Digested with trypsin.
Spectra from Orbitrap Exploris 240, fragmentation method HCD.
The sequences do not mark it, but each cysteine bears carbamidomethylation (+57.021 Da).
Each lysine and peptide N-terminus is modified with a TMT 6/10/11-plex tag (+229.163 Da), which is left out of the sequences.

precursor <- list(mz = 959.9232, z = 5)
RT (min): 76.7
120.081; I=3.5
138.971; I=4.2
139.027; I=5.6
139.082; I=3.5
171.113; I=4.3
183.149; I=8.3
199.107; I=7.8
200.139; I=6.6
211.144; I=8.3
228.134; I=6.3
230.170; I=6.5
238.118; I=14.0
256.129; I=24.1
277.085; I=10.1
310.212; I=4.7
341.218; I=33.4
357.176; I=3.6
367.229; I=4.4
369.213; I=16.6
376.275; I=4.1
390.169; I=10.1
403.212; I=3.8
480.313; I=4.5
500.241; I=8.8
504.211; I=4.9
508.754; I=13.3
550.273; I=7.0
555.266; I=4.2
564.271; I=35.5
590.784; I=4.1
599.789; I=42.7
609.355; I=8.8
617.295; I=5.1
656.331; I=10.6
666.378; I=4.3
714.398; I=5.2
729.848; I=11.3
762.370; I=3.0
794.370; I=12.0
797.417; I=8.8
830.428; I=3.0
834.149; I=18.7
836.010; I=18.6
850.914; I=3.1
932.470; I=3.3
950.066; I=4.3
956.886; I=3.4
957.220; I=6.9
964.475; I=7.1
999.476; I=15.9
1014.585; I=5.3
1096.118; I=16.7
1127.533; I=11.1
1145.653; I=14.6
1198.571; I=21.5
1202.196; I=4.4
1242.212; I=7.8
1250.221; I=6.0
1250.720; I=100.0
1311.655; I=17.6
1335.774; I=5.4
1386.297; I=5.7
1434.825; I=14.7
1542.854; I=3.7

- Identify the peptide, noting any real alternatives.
  HLEGMSDQAIM(ox)ELNLPTGIPIVYELDQNLKPTKPMR (99%)

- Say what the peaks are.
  {"internal-GI": 171.113, "internal-LP-28": 183.149, "internal-PT": 199.107, "internal-LN-28": 200.139, "internal-LP": 211.144, "internal-LN": 228.134, "tag ion": 230.170, "internal-PTG-18": 238.118, "internal-PTG": 256.129, "internal-M(ox)E": 277.085, "internal-PIV": 310.212, "internal-LNL": 341.218, "internal-ELN": 357.176, "b1": 367.229, "internal-LPTG": 369.213, "internal-IM(ox)E": 390.169, "y3": 403.212, "b2": 480.313, "b7^2+": 500.241, "internal-M(ox)ELN": 504.211, "b8-18^2+": 555.266, "b8^2+": 564.271, "b9-18^2+": 590.784, "b9^2+": 599.789, "b3": 609.355, "b10^2+": 656.331, "b4": 666.378, "b11^2+": 729.848, "b12^2+": 794.370, "b5": 797.417, "y17^3+": 834.149, "y10^2+": 836.010, "b13^2+": 850.914, "y12^2+": 950.066, "y21^3+": 956.886, "y21^3+ iso1": 957.220, "b15^2+": 964.475, "b7": 999.476, "y13^2+": 1014.585, "y14^2+": 1096.118, "b8": 1127.533, "y15^2+": 1145.653, "b9": 1198.571, "y16^2+": 1202.196, "y17-17^2+": 1242.212, "y17^2+": 1250.720, "b10": 1311.655, "y19^2+": 1335.774, "y20^2+": 1386.297, "y21^2+": 1434.825}